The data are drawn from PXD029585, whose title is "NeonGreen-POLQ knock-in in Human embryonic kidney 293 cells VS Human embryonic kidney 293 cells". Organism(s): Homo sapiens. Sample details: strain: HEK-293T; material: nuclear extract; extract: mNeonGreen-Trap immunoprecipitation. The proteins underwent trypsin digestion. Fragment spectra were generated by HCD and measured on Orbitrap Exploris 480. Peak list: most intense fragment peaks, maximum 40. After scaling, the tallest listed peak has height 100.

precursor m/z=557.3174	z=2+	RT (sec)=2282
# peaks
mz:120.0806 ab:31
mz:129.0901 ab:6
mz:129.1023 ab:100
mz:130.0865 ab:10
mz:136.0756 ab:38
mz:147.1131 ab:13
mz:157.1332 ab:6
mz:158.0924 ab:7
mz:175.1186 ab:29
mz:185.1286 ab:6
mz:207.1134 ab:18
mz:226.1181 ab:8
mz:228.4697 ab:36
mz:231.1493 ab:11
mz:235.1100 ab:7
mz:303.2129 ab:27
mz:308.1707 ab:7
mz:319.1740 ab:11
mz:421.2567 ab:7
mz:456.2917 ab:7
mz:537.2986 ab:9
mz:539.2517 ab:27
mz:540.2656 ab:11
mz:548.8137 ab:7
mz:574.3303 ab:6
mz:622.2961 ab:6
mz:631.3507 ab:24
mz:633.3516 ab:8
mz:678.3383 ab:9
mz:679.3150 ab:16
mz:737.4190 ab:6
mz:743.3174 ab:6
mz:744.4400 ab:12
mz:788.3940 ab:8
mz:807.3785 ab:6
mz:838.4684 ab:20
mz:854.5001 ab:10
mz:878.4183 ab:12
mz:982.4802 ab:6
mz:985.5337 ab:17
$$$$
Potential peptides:
  KFTTVYNLK - very high, 99%
Chemical formula: C53H84N12O14; Calculated monoisotopic mass: 1112.6230 Da; Explained intensity: 40%; Backbone bonds with an ion: 5 of 8; Protein's organism: Homo sapiens; Observed mass: 1112.620 Da; Order not fixed by the main ion series: T4-V5, Y6-L8
Assigned peaks:
- F immonium, 120.0806
- y1-H2O+, 129.1023
- y1-NH3+, 130.0865
- Y immonium, 136.0756
- y1+, 147.1131
- y4+, 537.2986
- y6+, 737.4190
- y7+, 838.4684
- y8+, 985.5337